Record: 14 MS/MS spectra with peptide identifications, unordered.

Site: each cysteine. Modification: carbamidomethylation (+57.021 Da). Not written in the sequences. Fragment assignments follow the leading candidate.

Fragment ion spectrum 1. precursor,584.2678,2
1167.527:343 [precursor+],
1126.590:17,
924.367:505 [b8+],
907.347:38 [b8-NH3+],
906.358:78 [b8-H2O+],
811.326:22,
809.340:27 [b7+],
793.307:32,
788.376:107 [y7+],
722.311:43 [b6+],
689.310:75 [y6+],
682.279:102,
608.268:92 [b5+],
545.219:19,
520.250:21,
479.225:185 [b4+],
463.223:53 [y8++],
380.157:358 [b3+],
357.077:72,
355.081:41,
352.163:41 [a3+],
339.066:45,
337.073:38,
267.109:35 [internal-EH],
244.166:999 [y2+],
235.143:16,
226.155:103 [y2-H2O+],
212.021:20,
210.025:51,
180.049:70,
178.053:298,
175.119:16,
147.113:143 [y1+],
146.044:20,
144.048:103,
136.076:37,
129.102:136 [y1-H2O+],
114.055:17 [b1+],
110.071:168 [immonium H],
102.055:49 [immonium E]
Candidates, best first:
1. (ac)-AEHVENSDPK (0.99)
PTMs: acetylation on the N-terminus

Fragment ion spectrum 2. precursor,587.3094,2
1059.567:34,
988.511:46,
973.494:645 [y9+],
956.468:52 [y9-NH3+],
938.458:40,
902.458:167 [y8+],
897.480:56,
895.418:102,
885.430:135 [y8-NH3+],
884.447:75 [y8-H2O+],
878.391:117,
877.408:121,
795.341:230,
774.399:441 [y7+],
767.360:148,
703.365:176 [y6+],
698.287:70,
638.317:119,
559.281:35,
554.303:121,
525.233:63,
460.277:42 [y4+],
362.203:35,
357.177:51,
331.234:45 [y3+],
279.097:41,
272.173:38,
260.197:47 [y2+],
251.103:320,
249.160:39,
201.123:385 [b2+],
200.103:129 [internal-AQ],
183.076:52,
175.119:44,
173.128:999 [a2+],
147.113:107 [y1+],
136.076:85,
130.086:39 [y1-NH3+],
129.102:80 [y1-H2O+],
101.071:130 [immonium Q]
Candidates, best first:
1. SIAQANEEALK (0.99)
PTMs: none

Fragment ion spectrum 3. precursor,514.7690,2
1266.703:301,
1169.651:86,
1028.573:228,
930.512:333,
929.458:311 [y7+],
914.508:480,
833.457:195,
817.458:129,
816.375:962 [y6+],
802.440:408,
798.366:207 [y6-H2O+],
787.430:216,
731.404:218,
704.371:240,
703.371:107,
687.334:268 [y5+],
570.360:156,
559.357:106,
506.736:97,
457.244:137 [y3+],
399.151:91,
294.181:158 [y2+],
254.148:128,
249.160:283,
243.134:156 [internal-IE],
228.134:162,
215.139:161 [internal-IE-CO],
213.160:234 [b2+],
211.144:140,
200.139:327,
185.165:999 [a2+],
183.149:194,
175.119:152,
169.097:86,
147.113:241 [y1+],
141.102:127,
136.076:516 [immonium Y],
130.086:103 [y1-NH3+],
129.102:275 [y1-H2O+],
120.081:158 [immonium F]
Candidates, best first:
1. VIETEYFK (0.99)
PTMs: none

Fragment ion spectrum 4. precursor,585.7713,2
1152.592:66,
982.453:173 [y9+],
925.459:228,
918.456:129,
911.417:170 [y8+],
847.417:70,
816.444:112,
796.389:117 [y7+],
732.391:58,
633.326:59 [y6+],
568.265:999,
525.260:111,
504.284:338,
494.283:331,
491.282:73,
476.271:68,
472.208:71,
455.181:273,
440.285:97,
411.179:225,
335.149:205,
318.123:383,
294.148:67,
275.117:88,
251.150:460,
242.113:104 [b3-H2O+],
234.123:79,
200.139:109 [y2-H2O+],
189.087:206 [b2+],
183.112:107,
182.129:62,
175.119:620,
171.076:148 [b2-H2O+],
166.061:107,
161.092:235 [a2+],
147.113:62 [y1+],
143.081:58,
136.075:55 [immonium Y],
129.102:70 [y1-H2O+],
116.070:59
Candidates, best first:
1. TSADYSAWAAK (0.90)
PTMs: none

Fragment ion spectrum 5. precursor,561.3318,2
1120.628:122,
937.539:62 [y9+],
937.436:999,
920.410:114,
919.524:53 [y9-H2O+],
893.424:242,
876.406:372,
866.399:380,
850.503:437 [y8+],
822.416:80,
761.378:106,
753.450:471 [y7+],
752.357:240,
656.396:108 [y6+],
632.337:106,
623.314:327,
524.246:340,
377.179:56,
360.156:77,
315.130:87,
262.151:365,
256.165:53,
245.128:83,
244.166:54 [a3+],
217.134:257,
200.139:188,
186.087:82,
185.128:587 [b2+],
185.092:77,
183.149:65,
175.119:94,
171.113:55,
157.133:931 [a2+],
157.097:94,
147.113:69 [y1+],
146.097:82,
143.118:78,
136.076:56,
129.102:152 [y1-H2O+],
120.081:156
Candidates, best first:
1. IASPPPIIEGK (0.99)
PTMs: none

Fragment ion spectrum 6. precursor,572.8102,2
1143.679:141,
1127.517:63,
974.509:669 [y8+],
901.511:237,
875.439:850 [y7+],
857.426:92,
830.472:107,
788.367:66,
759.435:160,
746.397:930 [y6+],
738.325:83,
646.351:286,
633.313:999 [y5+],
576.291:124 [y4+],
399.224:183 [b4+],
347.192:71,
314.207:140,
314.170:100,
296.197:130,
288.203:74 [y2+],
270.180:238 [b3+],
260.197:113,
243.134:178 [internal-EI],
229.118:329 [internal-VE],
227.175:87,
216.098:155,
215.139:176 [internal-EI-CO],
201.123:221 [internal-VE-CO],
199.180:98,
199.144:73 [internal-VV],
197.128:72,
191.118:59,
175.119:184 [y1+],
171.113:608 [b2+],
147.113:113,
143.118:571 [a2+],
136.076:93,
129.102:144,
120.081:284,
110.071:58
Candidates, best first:
1. AVVEIGCQLR (0.99)
PTMs: only the fixed ones

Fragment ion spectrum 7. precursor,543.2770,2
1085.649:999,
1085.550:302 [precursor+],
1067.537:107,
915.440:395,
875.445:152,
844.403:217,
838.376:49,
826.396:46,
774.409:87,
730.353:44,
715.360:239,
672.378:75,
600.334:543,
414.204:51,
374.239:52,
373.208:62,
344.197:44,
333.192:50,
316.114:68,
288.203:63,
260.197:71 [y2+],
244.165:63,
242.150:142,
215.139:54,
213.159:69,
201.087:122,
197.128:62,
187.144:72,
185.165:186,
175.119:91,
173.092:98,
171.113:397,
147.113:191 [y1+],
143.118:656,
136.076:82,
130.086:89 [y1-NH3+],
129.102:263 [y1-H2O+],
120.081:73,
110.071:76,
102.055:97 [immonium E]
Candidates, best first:
1. (pyro)-QNEDDLKLK (0.90)
PTMs: cyclisation to pyroglutamate on the N-terminus

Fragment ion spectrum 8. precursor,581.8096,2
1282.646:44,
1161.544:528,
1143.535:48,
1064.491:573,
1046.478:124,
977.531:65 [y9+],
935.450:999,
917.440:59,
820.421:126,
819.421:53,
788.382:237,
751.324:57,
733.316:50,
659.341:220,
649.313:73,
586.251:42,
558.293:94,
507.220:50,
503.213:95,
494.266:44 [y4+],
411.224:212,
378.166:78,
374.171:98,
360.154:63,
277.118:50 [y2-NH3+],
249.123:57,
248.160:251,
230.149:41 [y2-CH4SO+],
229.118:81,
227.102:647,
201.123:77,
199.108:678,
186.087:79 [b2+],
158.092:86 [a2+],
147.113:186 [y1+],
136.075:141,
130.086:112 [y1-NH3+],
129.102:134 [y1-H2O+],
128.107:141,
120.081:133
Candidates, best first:
1. NAAEALVSLM(ox)K (0.90)
PTMs: oxidation on M10

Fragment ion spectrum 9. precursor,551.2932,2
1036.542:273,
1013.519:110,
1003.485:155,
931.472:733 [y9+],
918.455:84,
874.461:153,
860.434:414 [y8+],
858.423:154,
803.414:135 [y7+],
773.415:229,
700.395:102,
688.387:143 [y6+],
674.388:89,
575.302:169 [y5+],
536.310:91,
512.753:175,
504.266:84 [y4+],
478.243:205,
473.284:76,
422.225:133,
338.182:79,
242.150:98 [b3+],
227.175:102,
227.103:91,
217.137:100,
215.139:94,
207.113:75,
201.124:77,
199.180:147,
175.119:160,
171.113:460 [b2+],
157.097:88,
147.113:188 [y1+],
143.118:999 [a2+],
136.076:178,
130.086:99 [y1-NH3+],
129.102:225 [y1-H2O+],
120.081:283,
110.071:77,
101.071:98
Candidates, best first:
1. GIAGDLAEEVK (0.99)
PTMs: none

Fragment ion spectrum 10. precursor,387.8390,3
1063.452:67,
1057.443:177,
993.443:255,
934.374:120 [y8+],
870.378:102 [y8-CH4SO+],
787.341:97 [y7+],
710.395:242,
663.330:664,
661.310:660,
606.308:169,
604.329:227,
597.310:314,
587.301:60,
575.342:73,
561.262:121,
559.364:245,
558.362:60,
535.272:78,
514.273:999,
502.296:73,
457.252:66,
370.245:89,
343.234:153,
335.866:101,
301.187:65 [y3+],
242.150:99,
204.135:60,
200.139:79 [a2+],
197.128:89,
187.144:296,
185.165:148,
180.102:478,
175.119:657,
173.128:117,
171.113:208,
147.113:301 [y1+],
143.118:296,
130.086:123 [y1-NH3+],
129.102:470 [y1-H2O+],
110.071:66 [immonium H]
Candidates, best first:
1. NLM(ox)HDSM(ox)GPK (0.90)
PTMs: oxidation on M3 and oxidation on M7

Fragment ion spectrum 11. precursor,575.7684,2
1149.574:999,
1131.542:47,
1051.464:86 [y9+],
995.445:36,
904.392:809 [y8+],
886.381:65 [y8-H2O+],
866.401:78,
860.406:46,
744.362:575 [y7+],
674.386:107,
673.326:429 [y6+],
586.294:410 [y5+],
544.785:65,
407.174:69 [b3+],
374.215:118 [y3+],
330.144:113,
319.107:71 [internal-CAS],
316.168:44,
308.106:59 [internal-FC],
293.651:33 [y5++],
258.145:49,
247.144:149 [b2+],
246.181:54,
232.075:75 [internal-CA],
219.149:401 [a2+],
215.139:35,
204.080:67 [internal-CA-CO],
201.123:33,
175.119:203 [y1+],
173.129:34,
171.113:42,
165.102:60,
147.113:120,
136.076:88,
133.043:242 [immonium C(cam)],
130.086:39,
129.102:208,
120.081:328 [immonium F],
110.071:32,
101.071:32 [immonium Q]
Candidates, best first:
1. VFCASPDQAR (0.99)
PTMs: only the fixed ones

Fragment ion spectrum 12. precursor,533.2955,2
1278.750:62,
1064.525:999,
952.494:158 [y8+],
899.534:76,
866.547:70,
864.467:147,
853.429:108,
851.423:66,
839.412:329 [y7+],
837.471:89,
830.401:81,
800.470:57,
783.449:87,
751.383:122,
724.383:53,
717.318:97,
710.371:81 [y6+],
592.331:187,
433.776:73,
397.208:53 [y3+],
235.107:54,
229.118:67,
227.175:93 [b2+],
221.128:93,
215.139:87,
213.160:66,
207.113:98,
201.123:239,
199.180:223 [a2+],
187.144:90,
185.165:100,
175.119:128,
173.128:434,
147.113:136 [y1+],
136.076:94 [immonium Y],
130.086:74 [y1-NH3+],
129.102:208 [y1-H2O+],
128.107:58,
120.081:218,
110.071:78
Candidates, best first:
1. ILEEIASYK (0.99)
PTMs: none

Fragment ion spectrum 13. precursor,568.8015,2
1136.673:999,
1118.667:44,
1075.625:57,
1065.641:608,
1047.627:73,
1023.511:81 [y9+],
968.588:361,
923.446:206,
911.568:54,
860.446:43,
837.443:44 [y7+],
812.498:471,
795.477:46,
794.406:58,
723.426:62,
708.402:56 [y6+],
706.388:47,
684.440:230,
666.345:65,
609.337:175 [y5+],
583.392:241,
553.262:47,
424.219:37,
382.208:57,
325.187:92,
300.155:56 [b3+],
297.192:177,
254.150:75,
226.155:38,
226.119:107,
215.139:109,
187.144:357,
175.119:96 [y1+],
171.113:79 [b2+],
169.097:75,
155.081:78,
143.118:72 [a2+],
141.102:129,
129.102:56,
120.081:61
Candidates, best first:
1. LGEEVGYTIR (0.90)
PTMs: none

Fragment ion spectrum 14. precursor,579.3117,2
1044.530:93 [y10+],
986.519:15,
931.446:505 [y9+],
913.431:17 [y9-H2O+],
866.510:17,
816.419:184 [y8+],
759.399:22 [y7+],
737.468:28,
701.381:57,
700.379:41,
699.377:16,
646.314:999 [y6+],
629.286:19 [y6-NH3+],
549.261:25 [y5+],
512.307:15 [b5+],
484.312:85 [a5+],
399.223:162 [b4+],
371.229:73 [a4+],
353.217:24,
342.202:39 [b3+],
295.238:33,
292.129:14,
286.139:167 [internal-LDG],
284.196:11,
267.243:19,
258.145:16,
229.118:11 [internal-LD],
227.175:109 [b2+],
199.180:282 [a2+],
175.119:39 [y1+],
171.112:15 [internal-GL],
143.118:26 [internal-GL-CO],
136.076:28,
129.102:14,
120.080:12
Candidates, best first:
1. ILDGLPGSTER (0.99)
PTMs: none | From protein: Poly(RC)-binding protein 3-like (LOC104223695, A0A1U7WGU5)

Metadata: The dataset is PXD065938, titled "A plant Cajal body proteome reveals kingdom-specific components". Material from Nicotiana benthamiana was analysed. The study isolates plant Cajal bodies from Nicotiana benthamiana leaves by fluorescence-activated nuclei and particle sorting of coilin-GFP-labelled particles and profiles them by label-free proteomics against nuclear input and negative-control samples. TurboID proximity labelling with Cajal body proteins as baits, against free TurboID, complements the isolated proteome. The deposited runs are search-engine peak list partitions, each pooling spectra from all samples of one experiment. Protease for the digest: trypsin. Fragment peaks have been charge-reduced to 1+ wherever their charge could be determined.